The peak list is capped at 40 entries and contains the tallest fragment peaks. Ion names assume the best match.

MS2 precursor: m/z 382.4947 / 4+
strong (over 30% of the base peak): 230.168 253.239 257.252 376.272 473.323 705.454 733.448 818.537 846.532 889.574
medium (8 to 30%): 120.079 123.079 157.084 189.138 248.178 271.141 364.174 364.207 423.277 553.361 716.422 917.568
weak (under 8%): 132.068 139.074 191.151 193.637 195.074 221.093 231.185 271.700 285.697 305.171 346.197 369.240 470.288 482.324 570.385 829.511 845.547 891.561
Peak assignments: 376.272 is y1 +K[TMT6plex], 473.323 is y2 +P, 193.637 is b1 2+ +[TMT6plex]-R, 570.385 is b3 +LA, 285.697 is b3 2+, 733.448 is b4 +Y, 846.532 is b5 +I, 917.568 is b6 +A, 482.324 is b2-NH3, 553.361 is b3-NH3, 716.422 is b4-NH3, 829.511 is b5-NH3, 705.454 is a4, 818.537 is a5, 889.574 is a6, 230.168 is intact tag
Call: [TMT6plex]-RLAYIAHPK[TMT6plex] - high, 99%
PTMs: a TMT 6/10/11-plex tag on the N-terminus and a TMT 6/10/11-plex tag on K9 | Formula: C66[13C]8H121N17[15N]2O15 | Matched intensity: 61% | Bond coverage: 7 of 8 | From protein: Large ribosomal subunit protein eL29 (RPL29, P47914) | Position in protein: 95-103 | Protein's organism: Homo sapiens | Termini: one end was not made by the enzyme | Order not shown by the fragments: L2-A3

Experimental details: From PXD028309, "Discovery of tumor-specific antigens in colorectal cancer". Taxonomy: Homo sapiens. Conditions of this sample: material: cells; strain: RKO; clinical group: colorectal carcinoma; extract: MHC class I immunoprecipitation (W6/32); tmt channels: four technical replicates of one cell line (126-129). Protease: trypsin. Instrument for these spectra: Orbitrap Exploris 480.